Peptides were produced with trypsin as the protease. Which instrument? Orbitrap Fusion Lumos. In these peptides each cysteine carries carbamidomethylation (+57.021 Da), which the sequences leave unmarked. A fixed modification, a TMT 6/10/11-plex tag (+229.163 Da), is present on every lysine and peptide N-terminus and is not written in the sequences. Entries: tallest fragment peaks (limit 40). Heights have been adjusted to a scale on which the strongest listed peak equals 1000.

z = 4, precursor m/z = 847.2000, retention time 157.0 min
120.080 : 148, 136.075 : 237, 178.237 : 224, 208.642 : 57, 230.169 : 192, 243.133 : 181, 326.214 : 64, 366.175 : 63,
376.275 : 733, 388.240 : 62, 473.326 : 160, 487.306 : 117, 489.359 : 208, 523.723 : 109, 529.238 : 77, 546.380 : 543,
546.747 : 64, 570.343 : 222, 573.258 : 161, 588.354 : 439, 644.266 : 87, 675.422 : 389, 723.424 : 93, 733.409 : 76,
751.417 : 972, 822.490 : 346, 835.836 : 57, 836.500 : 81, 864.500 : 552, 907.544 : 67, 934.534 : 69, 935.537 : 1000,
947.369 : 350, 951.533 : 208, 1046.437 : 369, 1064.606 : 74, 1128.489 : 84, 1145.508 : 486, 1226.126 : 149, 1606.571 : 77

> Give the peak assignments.
376.275 = y1 +K; 489.359 = y2 +I; 546.380 = y3 +G; 675.422 = y4 +E; 822.490 = y5 +F; 951.533 = y6 +E; 1064.606 = y7 +L; 1226.126 = y20^2+; 388.240 = b2 +GT; 487.306 = b3 +V; 588.354 = b4 +T; 751.417 = b5 +Y; 864.500 = b6 +I; 935.537 = b7 +A; 570.343 = b4-H2O; 733.409 = b5-H2O; 723.424 = a5; 907.544 = a7; 243.133 = int. LE; 366.175 = int. PPGN; 529.238 = int. PPGNY; 644.266 = int. PPGNYD; 120.080 = immonium F; 136.075 = immonium Y; 230.169 = cleaved tag

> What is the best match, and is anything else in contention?
GTVTYIAPPGNYDTSDVVLELEFEGIK (prob. 99%)

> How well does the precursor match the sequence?
The deviation from the calculated m/z of 847.2009 is -1.1 ppm.

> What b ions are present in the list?
b2, b3, b4, b5, b6 and b7.

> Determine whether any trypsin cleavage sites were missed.
None.